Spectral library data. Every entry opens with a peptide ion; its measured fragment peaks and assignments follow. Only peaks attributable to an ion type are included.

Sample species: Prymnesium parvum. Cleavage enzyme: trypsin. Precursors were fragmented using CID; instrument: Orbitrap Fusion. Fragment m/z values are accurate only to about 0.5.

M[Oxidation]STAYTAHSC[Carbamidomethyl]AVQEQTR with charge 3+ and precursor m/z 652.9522
207.02   112 a2
235.01   416 b2
318.15   217 b3-H2O
563.90   171 b10++
644.21   898 y11++
647.06   435 parent-H2O+++
661.48   360 y5
760.46   243 y6
775.76   999 y13++
811.41   723 y14++
862.39   544 y15++
Match confidence: near certain